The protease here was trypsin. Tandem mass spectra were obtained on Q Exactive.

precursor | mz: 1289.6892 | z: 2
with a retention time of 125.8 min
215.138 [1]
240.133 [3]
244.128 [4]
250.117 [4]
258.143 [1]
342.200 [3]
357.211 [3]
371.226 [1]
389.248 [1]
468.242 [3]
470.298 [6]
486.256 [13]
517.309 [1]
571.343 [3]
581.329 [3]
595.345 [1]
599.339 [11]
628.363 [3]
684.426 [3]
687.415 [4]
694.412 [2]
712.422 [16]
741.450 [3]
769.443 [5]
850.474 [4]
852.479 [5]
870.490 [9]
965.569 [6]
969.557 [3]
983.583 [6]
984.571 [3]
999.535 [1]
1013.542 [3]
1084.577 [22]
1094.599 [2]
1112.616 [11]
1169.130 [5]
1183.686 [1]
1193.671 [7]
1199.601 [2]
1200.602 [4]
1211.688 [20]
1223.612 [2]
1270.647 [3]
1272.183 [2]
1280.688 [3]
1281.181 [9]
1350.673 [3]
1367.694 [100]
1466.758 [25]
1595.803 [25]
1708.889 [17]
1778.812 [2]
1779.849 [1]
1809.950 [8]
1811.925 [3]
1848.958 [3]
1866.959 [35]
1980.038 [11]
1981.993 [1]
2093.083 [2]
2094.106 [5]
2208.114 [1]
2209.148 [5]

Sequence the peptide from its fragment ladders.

The precursor at m/z 1289.6892 with charge 2+ has a neutral mass of 2577.364 Da.

y fragments, read from the C-terminus, starting with one water and one proton (19.018):
y 389.248: +370.230 = a gap (residues unknown)
y 517.309: +128.061 = Q
y 687.415: +170.106 = a gap that could be A + V, or G + L/I
y 850.474: +163.059 = Y
y 1013.542: +163.068 = Y
y 1084.577: +71.035 = A
y 1199.601: +115.024 = D
y 1270.647: +71.046 = A
y 1367.694: +97.047 = P
y 1466.758: +99.064 = V
y 1595.803: +129.045 = E
y 1708.889: +113.086 = L/I
y 1809.950: +101.061 = T
y 1866.959: +57.009 = G
y 1980.038: +113.079 = L/I
Spacing between the final y ion and MH+: 598.33 = a gap (residues unknown)

b series, read from the N-terminus, starting from a proton (1.007):
b 371.226: +370.219 = a gap (residues unknown)
b 486.256: +115.030 = D
b 599.339: +113.083 = L/I
b 712.422: +113.083 = L/I
b 769.443: +57.021 = G
b 870.490: +101.047 = T
b 983.583: +113.093 = L/I
b 1112.616: +129.033 = E
b 1211.688: +99.072 = V

So far the sequence reads {370.219}DLLGTLEVPADAYY{170.106}Q{370.230}, with masses in place of the unread parts. Read L as L or I.

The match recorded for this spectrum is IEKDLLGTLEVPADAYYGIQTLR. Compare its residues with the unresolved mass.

Gap 370.219 -> IEK (370.222)
Gap 170.106 -> GI (170.106)
Gap 370.230 -> TLR (370.233)
Total: 2577.369 Da calculated, 2577.364 Da from the precursor.

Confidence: 99%
Identified fragments: 215.14: a2+ | 240.13: int(EK-H2O) | 244.13: int(KD) | 258.14: int(EK) | 342.20: int(DLL) | 357.21: int(KDL) | 371.23: b3+ | 389.25: y3+ | 468.24: b4-H2O+ | 470.30: int(KDLL) | 486.26: b4+ | 517.31: y4+ | 571.34: a5+ | 581.33: b5-H2O+ | 599.34: b5+ | 684.43: a6+ | 687.42: y6+ | 694.41: b6-H2O+ | 712.42: b6+ | 741.45: a7+ | 769.44: b7+ | 850.47: y7+ | 852.48: b8-H2O+ | 870.49: b8+ | 965.57: b9-H2O+ | 983.58: b9+ | 1013.54: y8+ | 1084.58: y9+ | 1094.60: b10-H2O+ | 1112.62: b10+ | 1183.69: a11+ | 1193.67: b11-H2O+ | 1199.60: y10+ | 1211.69: b11+ | 1270.65: y11+ | 1280.69: p-H2O++ | 1281.18: p-NH3++ | 1350.67: y12-NH3+ | 1367.69: y12+ | 1466.76: y13+ | 1595.80: y14+ | 1708.89: y15+ | 1809.95: y16+ | 1848.96: y17-H2O+ | 1866.96: y17+ | 1980.04: y18+